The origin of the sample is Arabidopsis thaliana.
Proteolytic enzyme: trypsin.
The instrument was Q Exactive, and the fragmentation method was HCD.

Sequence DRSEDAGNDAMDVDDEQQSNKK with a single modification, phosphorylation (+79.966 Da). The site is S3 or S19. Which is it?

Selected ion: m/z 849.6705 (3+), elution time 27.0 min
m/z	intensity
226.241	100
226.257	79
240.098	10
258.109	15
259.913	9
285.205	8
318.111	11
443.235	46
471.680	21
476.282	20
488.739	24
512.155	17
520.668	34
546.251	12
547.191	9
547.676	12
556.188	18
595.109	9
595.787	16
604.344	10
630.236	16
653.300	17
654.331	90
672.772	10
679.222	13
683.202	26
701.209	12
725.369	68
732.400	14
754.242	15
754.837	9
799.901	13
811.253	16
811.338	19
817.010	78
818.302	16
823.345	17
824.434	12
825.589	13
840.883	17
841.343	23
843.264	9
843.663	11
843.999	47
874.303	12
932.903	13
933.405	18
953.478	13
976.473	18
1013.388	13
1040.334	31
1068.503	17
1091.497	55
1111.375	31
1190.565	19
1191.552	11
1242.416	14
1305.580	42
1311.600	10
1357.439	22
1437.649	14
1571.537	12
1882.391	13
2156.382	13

Modification site S3, peptide DRS[Phospho]EDAGNDAMDVDDEQQSNKK. b9 2+ at 520.668, y9 at 1091.497 and y11 at 1305.580 can be matched with the modification on S3, but not with it on S19.

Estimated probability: 0.99
Assigned peaks:
ion	m/z
y4	476.28
y5	604.34
y6	732.40
y8	976.47
y8 2+	488.74
y9	1091.50
y9 2+	546.25
y10	1190.57
y10 2+	595.79
y11	1305.58
y11 2+	653.30
y17 2+	932.90
b5	683.20
b6	754.24
b7	811.25
b9	1040.33
b9 2+	520.67
b10	1111.38
b10 2+	556.19
b11	1242.42
b12	1357.44
b12 2+	679.22
b14	1571.54
b9-H3PO4 2+	471.68
b9-NH3 2+	512.16
b10-H3PO4	1013.39
b10-NH3 2+	547.68
b12-H3PO4 2+	630.24
parent-H3PO4 3+	817.01
parent-H2O 3+	843.66
parent-NH3 3+	844.00
int DAM	318.11
y17 2+ iso1	933.41
Probable co-eluting peptide: EQEDQDEVAPNPGNR (2+), giving b2 258.11, y4 443.24, y6 654.33, y7 725.37, y8 824.43, b7 874.30, y9 953.48, y10 1068.50, y12 1311.60